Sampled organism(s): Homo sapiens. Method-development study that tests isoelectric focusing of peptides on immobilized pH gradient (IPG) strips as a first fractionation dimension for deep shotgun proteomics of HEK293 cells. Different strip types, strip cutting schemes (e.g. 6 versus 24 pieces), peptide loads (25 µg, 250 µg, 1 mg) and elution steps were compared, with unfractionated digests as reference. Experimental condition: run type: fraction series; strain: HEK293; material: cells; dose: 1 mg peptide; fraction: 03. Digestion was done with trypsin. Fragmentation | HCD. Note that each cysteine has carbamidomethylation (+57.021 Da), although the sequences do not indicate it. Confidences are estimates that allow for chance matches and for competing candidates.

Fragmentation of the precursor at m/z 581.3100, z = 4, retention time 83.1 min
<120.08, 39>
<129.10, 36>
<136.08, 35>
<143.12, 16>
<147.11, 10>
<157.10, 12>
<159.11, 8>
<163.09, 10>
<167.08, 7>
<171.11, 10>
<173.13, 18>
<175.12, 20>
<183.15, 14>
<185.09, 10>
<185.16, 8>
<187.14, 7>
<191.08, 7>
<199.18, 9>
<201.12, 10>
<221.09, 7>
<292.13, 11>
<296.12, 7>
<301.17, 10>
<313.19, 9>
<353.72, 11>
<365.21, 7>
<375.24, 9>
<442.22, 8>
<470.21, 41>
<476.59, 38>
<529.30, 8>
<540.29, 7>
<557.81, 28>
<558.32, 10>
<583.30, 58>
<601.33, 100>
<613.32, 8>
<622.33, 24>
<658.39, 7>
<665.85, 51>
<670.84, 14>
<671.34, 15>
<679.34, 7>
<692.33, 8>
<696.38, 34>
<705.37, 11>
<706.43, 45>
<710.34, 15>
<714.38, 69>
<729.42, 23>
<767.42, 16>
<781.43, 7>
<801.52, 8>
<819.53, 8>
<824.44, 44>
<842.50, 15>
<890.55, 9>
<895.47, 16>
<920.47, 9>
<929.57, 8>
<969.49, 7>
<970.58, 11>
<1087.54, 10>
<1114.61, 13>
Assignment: (carb)-FAAHLIAGAPSEGSGALKPELSR (0.99)
Elemental formula: C102H164N30O32
Explained intensity: 66%
Backbone bonds with an ion: 16 of 22
From protein: Nucleolar complex protein 3 homolog (NOC3L, Q8WTT2)
Protein's organism: Homo sapiens
Stretches of unproven order: A2-H4, S14-A16, P19-E20, L21-S22
Fragment annotation: immonium F (120.08), int. PS-CO (157.10), a1 (163.09), int. PS-H2O (167.08), int. LS-CO (173.13), y1 (175.12), int. PS (185.09), b1 (191.08), int. LS (201.12), y5²⁺ (301.17), y6²⁺ (365.21), y3 (375.24), a4 (442.22), b4 (470.21), y14³⁺ (476.59), y10²⁺ (529.30), y11²⁺ (557.81), b5 (583.30), y5 (601.33), y12-H2O²⁺ (613.32), y12²⁺ (622.33), y13²⁺ (665.85), b6 (696.38), y14-H2O²⁺ (705.37), y14²⁺ (714.38), y6 (729.42), b7 (767.42), b8 (824.44), y7 (842.50), b9 (895.47), y11 (1114.61)